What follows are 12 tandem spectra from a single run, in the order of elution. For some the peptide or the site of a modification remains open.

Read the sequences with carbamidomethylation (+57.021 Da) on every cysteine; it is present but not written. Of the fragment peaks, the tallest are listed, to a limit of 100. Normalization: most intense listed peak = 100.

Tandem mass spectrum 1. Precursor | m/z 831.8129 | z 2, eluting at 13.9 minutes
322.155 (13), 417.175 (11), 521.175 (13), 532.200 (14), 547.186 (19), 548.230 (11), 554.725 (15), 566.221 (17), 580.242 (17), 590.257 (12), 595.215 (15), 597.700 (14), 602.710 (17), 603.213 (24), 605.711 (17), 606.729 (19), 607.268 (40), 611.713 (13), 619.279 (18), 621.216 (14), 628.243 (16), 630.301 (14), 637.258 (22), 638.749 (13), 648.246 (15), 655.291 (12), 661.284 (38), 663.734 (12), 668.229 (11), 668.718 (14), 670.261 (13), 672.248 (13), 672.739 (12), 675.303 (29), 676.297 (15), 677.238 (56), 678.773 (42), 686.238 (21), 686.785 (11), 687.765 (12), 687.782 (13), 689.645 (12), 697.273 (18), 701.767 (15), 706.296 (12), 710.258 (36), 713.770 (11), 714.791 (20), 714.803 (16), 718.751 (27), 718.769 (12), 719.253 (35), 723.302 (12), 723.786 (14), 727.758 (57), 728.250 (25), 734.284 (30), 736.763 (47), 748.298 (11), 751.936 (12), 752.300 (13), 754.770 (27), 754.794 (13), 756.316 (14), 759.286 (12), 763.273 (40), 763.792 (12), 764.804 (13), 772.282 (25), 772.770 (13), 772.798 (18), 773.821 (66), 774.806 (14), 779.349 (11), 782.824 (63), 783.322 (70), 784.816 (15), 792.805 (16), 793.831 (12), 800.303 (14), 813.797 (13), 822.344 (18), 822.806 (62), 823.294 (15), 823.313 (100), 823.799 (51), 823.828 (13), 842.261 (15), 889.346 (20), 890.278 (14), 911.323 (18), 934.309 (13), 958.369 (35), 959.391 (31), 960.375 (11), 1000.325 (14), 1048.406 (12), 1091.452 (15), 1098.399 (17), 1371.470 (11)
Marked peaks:
  607.268 y6+
  911.323 y8+
  710.258 y13++
  566.221 b5+
  637.258 b6+
  752.300 b7+
  889.346 b8+
  1371.470 b12+
  686.238 b12++
  736.763 b13++
  772.282 b14++
  676.297 y7-H3PO4+
  661.284 y13-H3PO4++
  701.767 y13-NH3++
  548.230 b5-H2O+
  734.284 b7-H2O+
  958.369 b9-H3PO4+
  611.713 b11-H2O++
  677.238 b12-H2O++
  687.782 b13-H3PO4++
  727.758 b13-H2O++
  728.250 b13-NH3++
  723.302 b14-H3PO4++
  763.273 b14-H2O++
  782.824 precursor-H3PO4++
  822.806 precursor-H2O++
  823.294 precursor-NH3++
  417.175 int PSMT
  783.322 precursor-H3PO4++ iso1
  823.313 precursor-H2O++ iso1
First choice: ENHGQADHS(ph)PSMTAT
Probability correct: 98%
Mods: phosphorylation on S9
Theoretical neutral mass: 1661.6141 Da
Intensity explained: 44%

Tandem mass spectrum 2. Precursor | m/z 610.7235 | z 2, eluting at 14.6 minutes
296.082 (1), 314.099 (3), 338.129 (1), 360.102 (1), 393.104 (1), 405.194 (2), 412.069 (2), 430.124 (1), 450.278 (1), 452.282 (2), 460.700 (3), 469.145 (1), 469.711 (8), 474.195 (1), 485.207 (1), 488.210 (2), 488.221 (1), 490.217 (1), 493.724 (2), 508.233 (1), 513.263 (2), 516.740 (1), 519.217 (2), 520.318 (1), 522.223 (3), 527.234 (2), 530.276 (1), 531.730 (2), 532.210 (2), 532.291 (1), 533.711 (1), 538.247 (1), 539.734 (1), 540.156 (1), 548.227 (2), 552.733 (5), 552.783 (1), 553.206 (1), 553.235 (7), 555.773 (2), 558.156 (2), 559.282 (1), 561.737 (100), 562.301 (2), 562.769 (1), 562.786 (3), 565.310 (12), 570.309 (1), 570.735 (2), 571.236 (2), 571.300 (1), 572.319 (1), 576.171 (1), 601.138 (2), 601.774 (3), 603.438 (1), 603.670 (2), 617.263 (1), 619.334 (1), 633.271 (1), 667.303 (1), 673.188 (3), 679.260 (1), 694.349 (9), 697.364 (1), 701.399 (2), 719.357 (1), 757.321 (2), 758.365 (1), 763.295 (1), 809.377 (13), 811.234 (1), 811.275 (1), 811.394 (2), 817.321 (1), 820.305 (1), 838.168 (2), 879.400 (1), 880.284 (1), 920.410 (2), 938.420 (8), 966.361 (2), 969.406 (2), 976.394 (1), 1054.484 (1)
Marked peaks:
  450.278 y3+
  565.310 y4+
  694.349 y5+
  809.377 y6+
  405.194 y6++
  938.420 y7+
  469.711 y7++
  527.234 y8++
  412.069 b3+
  920.410 y7-H2O+
  460.700 y7-H2O++
  314.099 b3-H3PO4+
  673.188 b6-H3PO4+
  561.737 precursor-H3PO4++
  360.102 int DED
First choice: S(ph)DEDEDFKR
Probability correct: 99%
Mods: phosphorylation on S1
Theoretical neutral mass: 1219.4394 Da
Intensity explained: 60%

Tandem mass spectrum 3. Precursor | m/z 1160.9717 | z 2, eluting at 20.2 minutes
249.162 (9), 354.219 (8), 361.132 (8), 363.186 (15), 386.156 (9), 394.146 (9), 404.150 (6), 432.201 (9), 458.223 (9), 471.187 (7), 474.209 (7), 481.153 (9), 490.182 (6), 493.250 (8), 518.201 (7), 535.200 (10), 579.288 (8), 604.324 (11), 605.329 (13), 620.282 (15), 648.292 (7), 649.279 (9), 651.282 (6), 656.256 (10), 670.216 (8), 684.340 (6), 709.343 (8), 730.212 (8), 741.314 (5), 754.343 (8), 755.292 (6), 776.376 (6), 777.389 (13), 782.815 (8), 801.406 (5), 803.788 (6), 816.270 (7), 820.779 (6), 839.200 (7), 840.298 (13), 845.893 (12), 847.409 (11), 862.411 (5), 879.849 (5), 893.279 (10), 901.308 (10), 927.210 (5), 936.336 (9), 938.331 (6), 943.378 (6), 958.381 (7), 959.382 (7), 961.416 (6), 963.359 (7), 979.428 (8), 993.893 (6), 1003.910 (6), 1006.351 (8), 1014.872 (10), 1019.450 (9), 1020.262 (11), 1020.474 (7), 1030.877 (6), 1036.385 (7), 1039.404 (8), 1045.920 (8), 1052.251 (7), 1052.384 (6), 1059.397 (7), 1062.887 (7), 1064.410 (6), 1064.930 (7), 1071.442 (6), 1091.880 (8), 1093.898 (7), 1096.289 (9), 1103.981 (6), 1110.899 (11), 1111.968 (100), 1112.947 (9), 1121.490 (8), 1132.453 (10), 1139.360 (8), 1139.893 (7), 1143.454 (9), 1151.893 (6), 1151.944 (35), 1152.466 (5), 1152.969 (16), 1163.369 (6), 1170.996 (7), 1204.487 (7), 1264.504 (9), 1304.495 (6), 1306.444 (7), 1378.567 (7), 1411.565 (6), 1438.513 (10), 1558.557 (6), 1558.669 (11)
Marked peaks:
  363.186 y3+
  604.324 y5+
  847.409 y7+
  1019.450 y9+
  1378.567 y12+
  958.381 y16++
  535.200 b6+
  648.292 b7+
  776.376 b8+
  943.378 b9+
  1064.930 y19-H2O++
  1204.487 b12-H3PO4+
  620.282 a7+
  1111.968 precursor-H3PO4++
  1151.944 precursor-H2O++
  1152.466 precursor-NH3++
  361.132 int GSSE
  458.223 int LQDT
First choice: SSGSSEIKS(ph)DDEGDENLQDTK
Probability correct: 50%
Alternative assignments: something unlisted, probability 50%

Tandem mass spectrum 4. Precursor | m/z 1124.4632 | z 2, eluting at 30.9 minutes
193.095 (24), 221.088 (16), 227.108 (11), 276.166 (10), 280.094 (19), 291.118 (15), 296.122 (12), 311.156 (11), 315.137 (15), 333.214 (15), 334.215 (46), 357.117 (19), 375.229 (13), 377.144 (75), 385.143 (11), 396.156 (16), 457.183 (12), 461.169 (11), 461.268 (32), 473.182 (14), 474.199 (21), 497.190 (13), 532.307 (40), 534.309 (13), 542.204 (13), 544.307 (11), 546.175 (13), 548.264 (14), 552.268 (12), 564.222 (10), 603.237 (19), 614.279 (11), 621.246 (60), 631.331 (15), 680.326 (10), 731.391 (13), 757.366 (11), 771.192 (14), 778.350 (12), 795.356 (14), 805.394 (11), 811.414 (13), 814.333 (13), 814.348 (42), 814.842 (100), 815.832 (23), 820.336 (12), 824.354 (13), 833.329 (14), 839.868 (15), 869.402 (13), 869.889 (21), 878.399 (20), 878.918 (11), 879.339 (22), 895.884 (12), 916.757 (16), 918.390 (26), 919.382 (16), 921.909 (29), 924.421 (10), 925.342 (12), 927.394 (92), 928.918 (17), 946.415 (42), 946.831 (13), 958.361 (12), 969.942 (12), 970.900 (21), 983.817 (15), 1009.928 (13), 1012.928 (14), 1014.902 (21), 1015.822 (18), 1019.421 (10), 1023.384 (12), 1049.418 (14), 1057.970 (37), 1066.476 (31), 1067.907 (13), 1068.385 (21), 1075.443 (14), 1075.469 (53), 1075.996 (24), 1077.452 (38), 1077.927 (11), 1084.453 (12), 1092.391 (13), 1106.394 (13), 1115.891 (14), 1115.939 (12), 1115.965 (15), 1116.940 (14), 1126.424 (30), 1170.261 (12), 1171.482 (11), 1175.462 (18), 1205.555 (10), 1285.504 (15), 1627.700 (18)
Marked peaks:
  333.214 y3+
  461.268 y4+
  532.307 y5+
  805.394 y8+
  1627.700 y15+
  814.348 y15++
  927.394 y17++
  970.900 y18++
  221.088 b2+
  621.246 b6+
  833.329 b8+
  946.415 b9+
  1285.504 y12-NH3+
  878.399 y17-H3PO4++
  918.390 y17-H2O++
  921.909 y18-H3PO4++
  377.144 b4-H2O+
  474.199 b5-H2O+
  603.237 b6-H2O+
  1171.482 b11-H2O+
  193.095 a2+
  1075.469 precursor-H3PO4++
  1115.965 precursor-NH3++
  552.268 int PEPDI
  680.326 int PEPDIQ
First choice: GYSSPEPDIQDS(ph)SGSEAQSVK
Probability correct: 50%
Alternative assignments: GYSSPEPDIQDSS(ph)GSEAQSVK, probability 45%
Positional isomers that this scan does not fully resolve.

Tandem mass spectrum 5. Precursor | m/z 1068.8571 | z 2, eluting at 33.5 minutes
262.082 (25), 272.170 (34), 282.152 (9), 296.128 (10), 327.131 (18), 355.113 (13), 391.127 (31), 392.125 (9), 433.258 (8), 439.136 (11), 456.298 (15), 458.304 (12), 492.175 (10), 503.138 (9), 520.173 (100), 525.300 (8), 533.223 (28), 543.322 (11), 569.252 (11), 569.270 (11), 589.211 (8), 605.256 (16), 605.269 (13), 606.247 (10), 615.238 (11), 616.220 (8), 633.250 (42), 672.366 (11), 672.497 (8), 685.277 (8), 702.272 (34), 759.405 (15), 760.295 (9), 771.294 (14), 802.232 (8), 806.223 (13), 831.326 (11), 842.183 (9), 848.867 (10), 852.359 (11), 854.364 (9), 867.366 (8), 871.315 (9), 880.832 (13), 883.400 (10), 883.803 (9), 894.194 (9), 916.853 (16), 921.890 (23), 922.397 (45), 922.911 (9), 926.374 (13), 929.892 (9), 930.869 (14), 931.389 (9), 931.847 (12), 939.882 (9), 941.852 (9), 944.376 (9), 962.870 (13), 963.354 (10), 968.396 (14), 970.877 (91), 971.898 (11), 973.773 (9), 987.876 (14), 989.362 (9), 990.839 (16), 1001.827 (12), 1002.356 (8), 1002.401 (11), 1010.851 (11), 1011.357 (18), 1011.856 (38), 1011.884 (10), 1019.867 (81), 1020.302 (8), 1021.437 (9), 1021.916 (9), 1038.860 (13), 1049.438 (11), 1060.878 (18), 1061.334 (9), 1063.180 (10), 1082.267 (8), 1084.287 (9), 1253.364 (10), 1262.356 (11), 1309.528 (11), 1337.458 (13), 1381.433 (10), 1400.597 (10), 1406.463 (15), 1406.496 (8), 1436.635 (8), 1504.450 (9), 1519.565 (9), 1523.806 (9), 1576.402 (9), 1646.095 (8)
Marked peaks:
  272.170 y2+
  456.298 y4+
  543.322 y5+
  672.366 y6+
  759.405 y7+
  1337.458 y11+
  1504.450 y12+
  262.082 b2+
  391.127 b3+
  520.173 b4+
  633.250 b5+
  1082.267 b8+
  1406.496 y12-H3PO4+
  1519.565 y13-H3PO4+
  760.295 y13-H3PO4++
  327.131 b3-CH4SO+
  503.138 b4-NH3+
  569.252 b5-CH4SO+
  615.238 b5-H2O+
  616.220 b5-NH3+
  702.272 b6-H3PO4+
  1576.402 b12-H2O+
  492.175 a4+
  605.256 a5+
  1019.867 precursor-H3PO4++
First choice: M(ox)NEEIS(ph)S(ph)DS(ph)ESESLAPR
Probability correct: 65%
Alternative assignments: M(ox)NEEIS(ph)SDS(ph)ES(ph)ESLAPR, probability 25%; M(ox)NEEIS(ph)S(ph)DSES(ph)ESLAPR, probability 5%
Positional isomers that this scan does not fully resolve.

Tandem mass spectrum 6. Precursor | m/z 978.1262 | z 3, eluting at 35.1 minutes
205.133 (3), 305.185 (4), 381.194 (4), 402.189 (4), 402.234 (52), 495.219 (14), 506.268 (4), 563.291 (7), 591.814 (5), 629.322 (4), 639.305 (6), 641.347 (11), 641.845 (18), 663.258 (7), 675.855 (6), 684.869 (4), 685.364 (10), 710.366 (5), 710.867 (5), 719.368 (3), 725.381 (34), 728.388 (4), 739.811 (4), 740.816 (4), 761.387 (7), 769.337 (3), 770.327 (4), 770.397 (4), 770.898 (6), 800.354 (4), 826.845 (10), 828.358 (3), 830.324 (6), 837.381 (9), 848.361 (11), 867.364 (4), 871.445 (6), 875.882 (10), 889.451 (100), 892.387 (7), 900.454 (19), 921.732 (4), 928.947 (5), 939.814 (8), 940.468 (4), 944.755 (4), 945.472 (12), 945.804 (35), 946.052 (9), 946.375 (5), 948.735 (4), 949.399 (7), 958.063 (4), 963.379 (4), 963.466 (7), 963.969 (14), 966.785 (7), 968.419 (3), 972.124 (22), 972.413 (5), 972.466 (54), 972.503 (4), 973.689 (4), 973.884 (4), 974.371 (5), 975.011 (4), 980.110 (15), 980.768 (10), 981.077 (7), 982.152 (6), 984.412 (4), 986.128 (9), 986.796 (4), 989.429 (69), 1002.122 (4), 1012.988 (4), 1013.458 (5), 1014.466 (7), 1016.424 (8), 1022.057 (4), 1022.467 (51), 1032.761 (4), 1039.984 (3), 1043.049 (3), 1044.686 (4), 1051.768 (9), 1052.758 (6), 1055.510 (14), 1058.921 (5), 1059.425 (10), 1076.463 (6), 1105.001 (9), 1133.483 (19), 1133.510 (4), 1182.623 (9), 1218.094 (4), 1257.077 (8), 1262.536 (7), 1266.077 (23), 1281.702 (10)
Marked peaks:
  305.185 y3+
  402.234 y4+
  725.381 y7+
  892.387 y8+
  989.429 y9+
  495.219 y9++
  1076.463 y10+
  1133.483 y11+
  1262.536 y12+
  875.882 y17++
  1022.467 y20++
  506.268 b5+
  563.291 b6+
  761.387 b8+
  381.194 b8++
  889.451 b9+
  1182.623 b12+
  591.814 b12++
  1281.702 b13+
  641.347 b13++
  684.869 b14++
  728.388 b15++
  900.454 b18++
  928.947 b19++
  972.466 b20++
  1266.077 b25++
  972.413 y9-NH3+
  1059.425 y10-NH3+
  867.364 y17-NH3++
  1013.458 y20-H2O++
  871.445 b9-H2O+
  675.855 b14-H2O++
  719.368 b15-H2O++
  770.397 b16-NH3++
  963.466 b20-H2O++
  963.969 b20-NH3++
  1055.510 b22-H3PO4++
  1257.077 b25-H2O++
  945.472 precursor-H3PO4+++
  972.124 precursor-H2O+++
  770.898 b16-NH3++ iso1
  945.804 precursor-H3PO4+++ iso1
First choice: HLPASGPTQPPVVSSTNEGSPS(ph)PPEPTGK
Probability correct: 99%
Mods: phosphorylation on S22
Theoretical neutral mass: 2931.3651 Da
Intensity explained: 68%

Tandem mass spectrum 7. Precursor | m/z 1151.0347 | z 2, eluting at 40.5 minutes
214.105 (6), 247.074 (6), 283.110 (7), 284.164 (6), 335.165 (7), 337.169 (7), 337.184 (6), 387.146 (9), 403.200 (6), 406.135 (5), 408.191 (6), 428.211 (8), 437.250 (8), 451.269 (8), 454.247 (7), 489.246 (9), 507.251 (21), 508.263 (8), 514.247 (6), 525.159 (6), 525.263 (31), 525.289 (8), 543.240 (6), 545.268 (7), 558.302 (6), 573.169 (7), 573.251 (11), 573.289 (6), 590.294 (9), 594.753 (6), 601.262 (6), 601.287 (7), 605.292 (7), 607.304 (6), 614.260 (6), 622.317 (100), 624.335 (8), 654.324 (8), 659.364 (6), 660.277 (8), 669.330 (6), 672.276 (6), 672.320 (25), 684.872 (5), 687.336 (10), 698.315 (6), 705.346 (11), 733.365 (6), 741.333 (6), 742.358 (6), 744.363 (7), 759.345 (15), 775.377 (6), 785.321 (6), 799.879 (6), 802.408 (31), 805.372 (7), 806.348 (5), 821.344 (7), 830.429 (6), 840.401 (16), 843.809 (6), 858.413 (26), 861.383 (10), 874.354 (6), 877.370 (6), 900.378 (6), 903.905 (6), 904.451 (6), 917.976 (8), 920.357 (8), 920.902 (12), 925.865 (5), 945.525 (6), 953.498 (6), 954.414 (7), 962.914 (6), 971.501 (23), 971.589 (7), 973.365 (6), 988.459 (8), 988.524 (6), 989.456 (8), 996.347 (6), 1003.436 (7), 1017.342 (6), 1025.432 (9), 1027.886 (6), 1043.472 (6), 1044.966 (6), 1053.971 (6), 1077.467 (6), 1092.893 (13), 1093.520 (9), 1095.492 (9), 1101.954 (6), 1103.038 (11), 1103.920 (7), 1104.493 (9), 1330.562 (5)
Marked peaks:
  428.211 y4+
  525.263 y5+
  622.317 y6+
  900.378 y8+
  1330.562 y12+
  672.320 b7+
  759.345 b8+
  858.413 b9+
  971.501 b10+
  507.251 y5-H2O+
  605.292 y6-NH3+
  705.346 y7-H3PO4+
  785.321 y7-H2O+
  802.408 y8-H3PO4+
  337.184 b4-H2O+
  741.333 b8-H2O+
  840.401 b9-H2O+
  953.498 b10-H2O+
First choice: APVSSTESVIQSNTPT(ph)PPPSQP
Probability correct: 85%
Alternative assignments: something unlisted, probability 15%
Mods: phosphorylation on T16
Theoretical neutral mass: 2300.0573 Da
Intensity explained: 38%

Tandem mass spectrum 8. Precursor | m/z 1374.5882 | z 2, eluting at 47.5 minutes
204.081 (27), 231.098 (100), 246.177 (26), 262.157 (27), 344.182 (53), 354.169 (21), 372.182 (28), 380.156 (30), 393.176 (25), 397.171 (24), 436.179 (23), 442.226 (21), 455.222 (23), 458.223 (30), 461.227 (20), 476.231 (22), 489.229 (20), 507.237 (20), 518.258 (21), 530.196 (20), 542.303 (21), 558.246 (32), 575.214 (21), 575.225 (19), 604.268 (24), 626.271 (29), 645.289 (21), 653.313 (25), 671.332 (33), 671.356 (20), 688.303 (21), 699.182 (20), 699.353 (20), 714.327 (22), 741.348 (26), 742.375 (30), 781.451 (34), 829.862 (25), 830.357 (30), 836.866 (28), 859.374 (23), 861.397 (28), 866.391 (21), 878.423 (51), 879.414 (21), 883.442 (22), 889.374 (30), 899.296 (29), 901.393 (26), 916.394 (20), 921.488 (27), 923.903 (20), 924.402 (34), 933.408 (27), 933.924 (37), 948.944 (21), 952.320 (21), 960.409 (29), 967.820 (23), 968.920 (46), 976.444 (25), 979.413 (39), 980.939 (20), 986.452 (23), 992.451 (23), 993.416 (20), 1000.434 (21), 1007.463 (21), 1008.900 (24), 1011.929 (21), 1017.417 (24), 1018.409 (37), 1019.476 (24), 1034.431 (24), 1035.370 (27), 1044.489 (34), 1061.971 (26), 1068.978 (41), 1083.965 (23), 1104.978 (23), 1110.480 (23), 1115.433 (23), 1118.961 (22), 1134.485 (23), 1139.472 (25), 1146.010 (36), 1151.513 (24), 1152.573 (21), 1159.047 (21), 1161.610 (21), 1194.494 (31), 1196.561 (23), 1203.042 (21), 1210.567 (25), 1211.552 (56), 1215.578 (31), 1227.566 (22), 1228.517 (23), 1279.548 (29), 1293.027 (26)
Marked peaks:
  231.098 y2+
  344.182 y3+
  507.237 b4+
  878.423 b7+
  1007.463 b8+
  1151.513 b10+
  1017.417 b18++
  1110.480 b20++
  455.222 y4-NH3+
  489.229 b4-H2O+
  604.268 b5-NH3+
  861.397 b7-NH3+
  1134.485 b10-NH3+
  1008.900 b18-NH3++
  1194.494 b22-NH3++
  1210.567 b23-H3PO4++
First choice: YTLENKEEGSLS(ph)DTEADAVSGQLPD
Probability correct: 45%
Alternative assignments: YTLENKEEGSLSDT(ph)EADAVSGQLPD, probability 15%; something unlisted, probability 40%
Positional isomers that this scan does not fully resolve.

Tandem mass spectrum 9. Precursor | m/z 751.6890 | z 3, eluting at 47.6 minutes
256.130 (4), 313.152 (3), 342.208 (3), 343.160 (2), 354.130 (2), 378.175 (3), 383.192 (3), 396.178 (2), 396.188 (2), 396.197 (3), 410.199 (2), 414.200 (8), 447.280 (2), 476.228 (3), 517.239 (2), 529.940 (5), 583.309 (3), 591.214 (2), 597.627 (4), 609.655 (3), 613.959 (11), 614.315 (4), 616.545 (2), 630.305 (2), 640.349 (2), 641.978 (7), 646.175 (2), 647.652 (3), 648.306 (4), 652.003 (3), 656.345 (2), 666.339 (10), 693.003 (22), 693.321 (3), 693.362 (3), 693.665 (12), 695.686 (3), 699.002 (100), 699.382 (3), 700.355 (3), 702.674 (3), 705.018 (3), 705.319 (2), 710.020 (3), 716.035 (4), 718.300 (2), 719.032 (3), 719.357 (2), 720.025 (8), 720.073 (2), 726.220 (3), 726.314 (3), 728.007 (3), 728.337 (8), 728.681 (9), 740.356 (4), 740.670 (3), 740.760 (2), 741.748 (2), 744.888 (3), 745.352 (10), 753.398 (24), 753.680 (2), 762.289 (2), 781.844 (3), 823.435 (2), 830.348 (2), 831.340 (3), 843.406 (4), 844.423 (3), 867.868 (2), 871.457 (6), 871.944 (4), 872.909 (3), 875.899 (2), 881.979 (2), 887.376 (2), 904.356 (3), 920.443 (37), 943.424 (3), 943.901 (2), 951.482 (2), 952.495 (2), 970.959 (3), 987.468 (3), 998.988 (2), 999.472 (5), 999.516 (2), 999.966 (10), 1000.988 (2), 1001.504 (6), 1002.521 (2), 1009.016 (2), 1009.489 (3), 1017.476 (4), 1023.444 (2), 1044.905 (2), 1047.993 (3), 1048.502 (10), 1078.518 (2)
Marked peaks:
  843.406 y14++
  920.443 y16++
  970.959 y17++
  999.472 y18++
  1047.993 y19++
  699.002 y19+++
  256.130 b3+
  313.152 b4+
  414.200 b5+
  871.457 y16-H3PO4++
  396.188 b5-H2O+
  987.468 b19-H2O++
  719.032 precursor-H3PO4+++
  999.966 y18++ iso1
First choice: ASPGTPGTPELRPTFS(ph)PAFSR
Probability correct: 40%
Alternative assignments: something unlisted, probability 60%

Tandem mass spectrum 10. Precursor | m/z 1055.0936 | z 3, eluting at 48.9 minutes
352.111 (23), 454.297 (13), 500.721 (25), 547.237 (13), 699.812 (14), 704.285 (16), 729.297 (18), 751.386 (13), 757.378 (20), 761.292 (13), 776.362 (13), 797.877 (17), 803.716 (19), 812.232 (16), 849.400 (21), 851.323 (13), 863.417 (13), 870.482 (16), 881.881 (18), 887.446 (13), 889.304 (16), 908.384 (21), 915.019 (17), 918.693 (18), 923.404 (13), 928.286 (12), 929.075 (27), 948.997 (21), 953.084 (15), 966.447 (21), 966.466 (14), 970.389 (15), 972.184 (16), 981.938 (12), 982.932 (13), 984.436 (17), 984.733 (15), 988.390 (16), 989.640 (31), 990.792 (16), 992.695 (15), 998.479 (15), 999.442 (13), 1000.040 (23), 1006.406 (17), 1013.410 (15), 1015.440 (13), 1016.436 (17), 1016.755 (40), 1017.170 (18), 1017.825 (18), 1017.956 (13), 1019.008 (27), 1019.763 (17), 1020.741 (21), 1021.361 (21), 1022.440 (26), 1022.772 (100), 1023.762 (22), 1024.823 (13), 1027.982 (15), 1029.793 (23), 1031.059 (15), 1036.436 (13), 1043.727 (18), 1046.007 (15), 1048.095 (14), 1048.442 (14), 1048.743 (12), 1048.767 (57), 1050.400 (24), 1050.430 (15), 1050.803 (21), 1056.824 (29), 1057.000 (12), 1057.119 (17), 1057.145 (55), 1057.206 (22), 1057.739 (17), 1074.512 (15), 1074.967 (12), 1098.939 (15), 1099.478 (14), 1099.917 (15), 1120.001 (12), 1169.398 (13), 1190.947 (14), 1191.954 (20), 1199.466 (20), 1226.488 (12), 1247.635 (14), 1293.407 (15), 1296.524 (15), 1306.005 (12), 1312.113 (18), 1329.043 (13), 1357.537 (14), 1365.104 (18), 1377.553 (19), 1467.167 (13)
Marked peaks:
  757.378 y7+
  870.482 y8+
  923.404 y16++
  1015.440 y18++
  1098.939 y19++
  988.390 y27+++
  966.447 y18-H3PO4++
  1099.478 y20-H3PO4++
  1036.436 b11-H3PO4+
  1296.524 b25-H3PO4++
  1022.440 precursor-H3PO4+++
First choice: LSSSS(ph)PGATVS(ph)PSSS(ph)DAEYDKLPDADLAR
Probability correct: 25%
Alternative assignments: LSSSS(ph)PGATVS(ph)PSS(ph)SDAEYDKLPDADLAR, probability 15%; LSSSS(ph)PGATVS(ph)PS(ph)SSDAEYDKLPDADLAR, probability 5%; LSSS(ph)SPGATVS(ph)PSSS(ph)DAEYDKLPDADLAR, probability 5%; something unlisted, probability 50%
Positional isomers that this scan does not fully resolve.

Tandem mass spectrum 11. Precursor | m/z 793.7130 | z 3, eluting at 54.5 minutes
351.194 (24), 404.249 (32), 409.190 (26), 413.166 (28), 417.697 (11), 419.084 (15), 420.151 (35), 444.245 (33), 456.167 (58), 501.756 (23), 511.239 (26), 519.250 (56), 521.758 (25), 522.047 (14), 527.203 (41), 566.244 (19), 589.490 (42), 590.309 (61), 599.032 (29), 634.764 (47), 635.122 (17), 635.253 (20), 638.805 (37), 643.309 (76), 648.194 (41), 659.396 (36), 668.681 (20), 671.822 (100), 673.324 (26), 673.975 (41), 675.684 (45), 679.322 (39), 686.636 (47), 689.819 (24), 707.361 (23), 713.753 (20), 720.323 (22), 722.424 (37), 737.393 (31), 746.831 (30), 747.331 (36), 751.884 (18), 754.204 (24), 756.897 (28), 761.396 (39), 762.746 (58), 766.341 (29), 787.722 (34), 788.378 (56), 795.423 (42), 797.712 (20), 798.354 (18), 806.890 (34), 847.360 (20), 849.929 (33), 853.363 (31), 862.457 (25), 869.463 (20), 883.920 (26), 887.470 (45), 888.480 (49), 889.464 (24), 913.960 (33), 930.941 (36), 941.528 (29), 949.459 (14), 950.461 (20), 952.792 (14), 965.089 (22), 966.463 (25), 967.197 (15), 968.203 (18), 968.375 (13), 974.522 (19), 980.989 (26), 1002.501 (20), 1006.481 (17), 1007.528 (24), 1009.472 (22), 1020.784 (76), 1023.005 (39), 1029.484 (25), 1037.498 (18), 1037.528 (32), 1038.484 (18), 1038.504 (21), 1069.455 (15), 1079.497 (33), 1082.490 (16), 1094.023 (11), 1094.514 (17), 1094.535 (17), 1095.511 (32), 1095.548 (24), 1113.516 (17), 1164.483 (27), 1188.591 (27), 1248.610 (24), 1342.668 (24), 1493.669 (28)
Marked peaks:
  404.249 y4+
  590.309 y6+
  887.470 y9+
  444.245 y9++
  1002.501 y10+
  501.756 y10++
  1188.591 y12+
  643.309 y13++
  1342.668 y14+
  671.822 y14++
  566.244 b4+
  679.322 b5+
  766.341 b6+
  853.363 b7+
  966.463 b8+
  1037.498 b9+
  519.250 b9++
  1094.514 b10+
  1248.610 b12+
  746.831 b14++
  930.941 b18++
  869.463 y9-H2O+
  1113.516 y11-H2O+
  1079.497 b21-H2O++
  409.190 a3+
  787.722 precursor-H2O+++
  747.331 b14++ iso1
  888.480 y9+ iso1
  1038.504 b9+ iso1
First choice: RS(ph)LELSSLAGPGEDPLSADSLGK
Probability correct: 75%
Alternative assignments: RSLELS(ph)SLAGPGEDPLSADSLGK, probability 20%
Positional isomers that this scan does not fully resolve.

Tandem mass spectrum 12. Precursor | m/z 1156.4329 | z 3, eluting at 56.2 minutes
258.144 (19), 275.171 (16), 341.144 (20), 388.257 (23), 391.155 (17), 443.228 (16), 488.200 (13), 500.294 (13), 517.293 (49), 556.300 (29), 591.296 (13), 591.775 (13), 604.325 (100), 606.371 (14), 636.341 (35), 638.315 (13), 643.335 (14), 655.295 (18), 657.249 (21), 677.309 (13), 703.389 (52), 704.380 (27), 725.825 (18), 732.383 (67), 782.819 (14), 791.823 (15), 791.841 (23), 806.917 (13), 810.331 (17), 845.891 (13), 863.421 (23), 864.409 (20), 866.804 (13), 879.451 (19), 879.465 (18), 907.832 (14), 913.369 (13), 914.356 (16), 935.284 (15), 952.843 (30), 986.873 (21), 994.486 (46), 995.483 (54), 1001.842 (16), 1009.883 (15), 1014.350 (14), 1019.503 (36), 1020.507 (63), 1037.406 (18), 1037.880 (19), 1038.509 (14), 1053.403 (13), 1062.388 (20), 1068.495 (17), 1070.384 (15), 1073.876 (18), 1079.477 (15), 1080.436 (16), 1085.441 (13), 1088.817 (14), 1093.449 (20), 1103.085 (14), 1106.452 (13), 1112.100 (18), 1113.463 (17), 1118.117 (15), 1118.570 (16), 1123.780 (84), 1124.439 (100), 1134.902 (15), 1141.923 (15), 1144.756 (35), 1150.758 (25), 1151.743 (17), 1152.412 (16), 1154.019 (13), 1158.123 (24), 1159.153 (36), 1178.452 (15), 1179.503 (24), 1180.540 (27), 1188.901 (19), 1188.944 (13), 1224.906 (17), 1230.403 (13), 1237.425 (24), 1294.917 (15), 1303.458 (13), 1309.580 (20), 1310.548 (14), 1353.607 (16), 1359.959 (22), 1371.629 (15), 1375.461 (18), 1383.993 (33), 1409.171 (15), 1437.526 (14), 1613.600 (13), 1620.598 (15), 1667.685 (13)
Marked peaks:
  275.171 y2+
  388.257 y3+
  517.293 y4+
  604.325 y5+
  732.383 y6+
  879.451 y7+
  994.486 y8+
  1180.540 y10+
  913.369 y16++
  1224.906 y20++
  703.389 b6+
  863.421 b7+
  1019.503 b9+
  258.144 y2-NH3+
  782.819 y14-NH3++
  1620.598 y27-NH3++
  1123.780 precursor-H3PO4+++
  1150.758 precursor-NH3+++
  443.228 int PPTF
  995.483 y8+ iso1
First choice: LPPTFFCGVCS(ph)DT(ph)DEDNGN(deam)GEDFQSELQK
Probability correct: 55%
Alternative assignments: LPPTFFCGVCS(ph)DT(ph)DEDN(deam)GNGEDFQSELQK, probability 30%; something unlisted, probability 15%

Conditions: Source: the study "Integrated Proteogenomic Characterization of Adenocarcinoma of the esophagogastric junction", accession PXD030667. The material is from Homo sapiens. Protease: trypsin. Tandem mass spectra were obtained on autoflex.